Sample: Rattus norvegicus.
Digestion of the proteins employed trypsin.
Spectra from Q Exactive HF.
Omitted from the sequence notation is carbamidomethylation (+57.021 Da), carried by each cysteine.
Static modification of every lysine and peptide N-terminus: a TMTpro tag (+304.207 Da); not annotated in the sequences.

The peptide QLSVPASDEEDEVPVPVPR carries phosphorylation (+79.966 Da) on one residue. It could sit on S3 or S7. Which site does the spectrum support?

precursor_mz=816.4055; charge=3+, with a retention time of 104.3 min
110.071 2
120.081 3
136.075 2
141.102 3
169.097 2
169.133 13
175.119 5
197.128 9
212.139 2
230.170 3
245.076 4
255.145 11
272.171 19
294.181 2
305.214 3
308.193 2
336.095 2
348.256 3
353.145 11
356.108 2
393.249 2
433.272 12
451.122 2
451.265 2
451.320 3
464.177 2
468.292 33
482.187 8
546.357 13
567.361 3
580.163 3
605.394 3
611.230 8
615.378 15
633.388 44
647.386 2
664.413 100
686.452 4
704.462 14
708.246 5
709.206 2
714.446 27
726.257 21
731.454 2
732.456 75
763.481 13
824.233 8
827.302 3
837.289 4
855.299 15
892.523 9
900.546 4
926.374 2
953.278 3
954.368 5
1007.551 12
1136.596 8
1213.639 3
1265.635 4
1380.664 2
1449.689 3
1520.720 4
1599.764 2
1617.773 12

The modification is located at S7, i.e. QLSVPAS[Phospho]DEEDEVPVPVPR. Modification at S7 explains b3 at 633.388, b4 at 732.456 and b6 at 900.546; modification at S3 does not.

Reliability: 99%
Ion assignments: 141.102 is PA-CO internal; 169.097 is PA internal; 169.133 is VP-CO internal; 175.119 is y1; 197.128 is VP internal; 245.076 is DE internal; 255.145 is y2-NH3; 272.171 is y2; 294.181 is PVP internal; 305.214 is tag ion; 336.095 is PAS[Phospho] internal; 393.249 is VPVP internal; 433.272 is b1; 451.122 is PAS[Phospho]D internal; 451.265 is y4-NH3; 468.292 is y4; 546.357 is b2; 567.361 is y5; 580.163 is PAS[Phospho]DE internal; 605.394 is a3; 615.378 is b3-H2O; 633.388 is b3; 647.386 is y6-NH3; 664.413 is y6; 704.462 is a4; 709.206 is PAS[Phospho]DEE internal; 714.446 is b4-H2O; 732.456 is b4; 763.481 is y7; 892.523 is y8; 900.546 is b6; 1007.551 is y9; 1136.596 is y10; 1213.639 is b9-H3PO4; 1265.635 is y11; 1380.664 is y12; 1449.689 is y13-H3PO4; 1520.720 is y14-H3PO4; 1617.773 is y15-H3PO4